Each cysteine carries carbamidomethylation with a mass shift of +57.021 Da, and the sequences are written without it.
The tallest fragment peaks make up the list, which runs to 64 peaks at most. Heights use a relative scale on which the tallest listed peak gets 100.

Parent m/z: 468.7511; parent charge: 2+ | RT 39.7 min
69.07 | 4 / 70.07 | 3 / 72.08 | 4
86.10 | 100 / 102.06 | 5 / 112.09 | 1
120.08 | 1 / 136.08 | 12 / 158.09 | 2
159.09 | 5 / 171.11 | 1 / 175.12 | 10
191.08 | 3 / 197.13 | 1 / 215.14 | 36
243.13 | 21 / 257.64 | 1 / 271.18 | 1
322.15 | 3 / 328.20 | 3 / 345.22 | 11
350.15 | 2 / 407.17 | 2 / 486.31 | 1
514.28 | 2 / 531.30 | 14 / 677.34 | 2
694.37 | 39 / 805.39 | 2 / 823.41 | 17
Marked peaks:
- 175.12: y1 +R
- 345.22: y3 +GL
- 531.30: y4 +W
- 694.37: y5 +Y
- 823.41: y6 +E
- 243.13: b2 +IE
- 158.09: y1-NH3
- 271.18: y2-NH3
- 328.20: y3-NH3
- 514.28: y4-NH3
- 257.64: y4-NH3^2
- 677.34: y5-NH3
- 805.39: y6-H2O
- 215.14: a2
- 171.11: internal-GL
- 322.15: internal-YW-CO
- 350.15: internal-YW
- 407.17: internal-YWG
- 86.10: imm L/I
- 102.06: imm E
- 112.09: imm R-NH3
- 136.08: imm Y
- 159.09: imm W
Peptide matches:
  IEYWGLR: 0.99
Modifications: none
Calculated mass: 935.4865 Da
Intensity explained: 94%
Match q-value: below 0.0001
From protein: Small ribosomal subunit protein bS6 (rpsF, B8GVN6)
Position in protein: 40-46
Observed mass: 935.488 Da

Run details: The sample was prepared from Caulobacter vibrioides. The study maps protein interaction partners of the cell-division regulator DipM and its autolysin targets in Caulobacter crescentus by crosslinking co-immunoprecipitation and mass spectrometry. These runs belong to the SdpA-FLAG bait experiment, in which the FLAG-tagged lytic transglycosylase SdpA is compared with an untagged SdpA control strain. Recorded for this sample: strain: NA1000 derivative; material: cells; extract: anti-FLAG co-immunoprecipitation after formaldehyde crosslinking. Digestion was done with trypsin. Acquisition details: instrument Q Exactive Plus, fragmentation HCD.